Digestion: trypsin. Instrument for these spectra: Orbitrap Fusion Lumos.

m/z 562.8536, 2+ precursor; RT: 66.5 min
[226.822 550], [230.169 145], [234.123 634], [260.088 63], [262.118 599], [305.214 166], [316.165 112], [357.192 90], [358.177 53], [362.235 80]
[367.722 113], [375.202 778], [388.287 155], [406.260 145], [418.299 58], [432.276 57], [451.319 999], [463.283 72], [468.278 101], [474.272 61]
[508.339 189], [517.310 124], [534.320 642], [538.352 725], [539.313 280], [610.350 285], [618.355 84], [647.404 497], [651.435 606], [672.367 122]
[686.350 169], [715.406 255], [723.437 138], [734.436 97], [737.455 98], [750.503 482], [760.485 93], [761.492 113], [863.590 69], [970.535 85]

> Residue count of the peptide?
Residue count: 7.

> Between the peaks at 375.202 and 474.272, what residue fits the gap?
The residue mass of valine (V) is 99.068, which matches the gap of 99.070.

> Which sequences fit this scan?
1. NFIVLSK[+304.2071]: 0.99

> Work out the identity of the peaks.
451.32  y1
538.35  y2
651.44  y3
750.50  y4
863.59  y5
262.12  b2
375.20  b3
474.27  b4
357.19  b3-18
358.18  b3-17
234.12  a2
305.21  cleaved tag

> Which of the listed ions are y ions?
y1, y2, y3, y4 and y5.

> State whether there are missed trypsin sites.
None were missed.